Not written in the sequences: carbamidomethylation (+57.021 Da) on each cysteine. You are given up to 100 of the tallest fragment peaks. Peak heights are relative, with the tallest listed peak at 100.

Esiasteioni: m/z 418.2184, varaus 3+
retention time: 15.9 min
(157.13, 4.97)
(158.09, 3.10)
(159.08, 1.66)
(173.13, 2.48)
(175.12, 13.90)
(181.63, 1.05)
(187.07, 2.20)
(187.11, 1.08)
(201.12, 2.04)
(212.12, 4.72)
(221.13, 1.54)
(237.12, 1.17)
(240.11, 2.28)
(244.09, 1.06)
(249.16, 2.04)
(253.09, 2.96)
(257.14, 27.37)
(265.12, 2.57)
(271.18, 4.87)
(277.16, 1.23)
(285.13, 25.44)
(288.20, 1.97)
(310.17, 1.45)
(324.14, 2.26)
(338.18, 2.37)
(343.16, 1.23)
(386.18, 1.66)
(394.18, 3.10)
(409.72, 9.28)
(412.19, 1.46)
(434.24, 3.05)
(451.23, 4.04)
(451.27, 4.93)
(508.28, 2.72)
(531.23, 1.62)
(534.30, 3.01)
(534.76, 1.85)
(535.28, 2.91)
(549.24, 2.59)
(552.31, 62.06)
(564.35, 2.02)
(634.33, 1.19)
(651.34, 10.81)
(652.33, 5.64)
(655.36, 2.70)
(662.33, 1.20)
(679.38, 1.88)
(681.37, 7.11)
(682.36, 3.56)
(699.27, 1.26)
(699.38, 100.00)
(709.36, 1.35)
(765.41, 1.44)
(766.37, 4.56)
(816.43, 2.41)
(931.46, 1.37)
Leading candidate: AIHDHDLIYR
Confidence: very likely
Modified residues: none; Molecular formula: C56H85N17O16; Error: -2.1 ppm; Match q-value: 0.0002; Protein match: Casein kinase I homolog 3 (YCK3, P39962); Protein's organism: Saccharomyces cerevisiae; Observed mass: 1251.633 Da; Order taken from the database: A1-I2
Peak identities: 175.12: y1, 157.13: a2, 451.27: y3, 158.09: y1-NH3, 434.24: y3-NH3, 816.43: y6, 338.18: y2, 564.35: y4, 679.38: y5, 534.76: y8(2+), 931.46: y7

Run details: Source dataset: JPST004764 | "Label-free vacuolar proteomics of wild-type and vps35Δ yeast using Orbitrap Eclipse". Source species: Saccharomyces cerevisiae. Experimental condition: strain: BY4741; material: isolated vacuoles; genotype: wild type; time: stationary phase. The peptides come from proteins digested with trypsin. Note that the data were acquired on Orbitrap Eclipse with HCD fragmentation.